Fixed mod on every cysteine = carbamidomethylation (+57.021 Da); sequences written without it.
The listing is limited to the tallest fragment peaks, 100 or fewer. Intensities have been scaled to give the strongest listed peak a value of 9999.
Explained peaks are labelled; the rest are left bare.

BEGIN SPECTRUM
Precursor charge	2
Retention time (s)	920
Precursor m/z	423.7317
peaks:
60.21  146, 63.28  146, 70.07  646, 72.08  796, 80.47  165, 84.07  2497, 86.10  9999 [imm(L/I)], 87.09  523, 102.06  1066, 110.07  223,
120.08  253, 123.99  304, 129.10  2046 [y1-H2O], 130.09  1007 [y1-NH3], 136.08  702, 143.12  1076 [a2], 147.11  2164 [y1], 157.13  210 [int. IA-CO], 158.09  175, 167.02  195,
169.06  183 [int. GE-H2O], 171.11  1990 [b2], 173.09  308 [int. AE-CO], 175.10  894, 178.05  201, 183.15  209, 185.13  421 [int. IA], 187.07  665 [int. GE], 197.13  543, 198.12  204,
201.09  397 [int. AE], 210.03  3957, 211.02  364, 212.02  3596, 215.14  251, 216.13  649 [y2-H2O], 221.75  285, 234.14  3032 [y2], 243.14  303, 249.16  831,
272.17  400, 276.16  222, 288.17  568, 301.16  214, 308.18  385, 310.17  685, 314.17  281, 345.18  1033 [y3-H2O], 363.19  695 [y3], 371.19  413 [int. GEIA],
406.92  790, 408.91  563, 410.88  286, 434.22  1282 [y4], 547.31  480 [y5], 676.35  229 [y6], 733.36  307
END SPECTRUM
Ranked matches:
- LGEIAESK (99%)
Monoisotopic mass: 845.4494 Da
Matched intensity: 54%
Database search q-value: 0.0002
Protein: Serine protease, subtilase family (SP_0641, A0A0H2UP55)
Protein's organism: Streptococcus pneumoniae
Measured neutral mass: 845.449 Da

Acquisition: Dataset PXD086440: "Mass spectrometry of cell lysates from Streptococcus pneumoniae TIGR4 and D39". The study covers Streptococcus pneumoniae TIGR4 and Streptococcus pneumoniae D39. Sample details: strain: TIGR4; genotype: wild type; material: cell lysate; extract: size-exclusion fractions 4-5, >10 kDa, SDS-PAGE band. Digestion: trypsin. Instrument used: Q Exactive HF.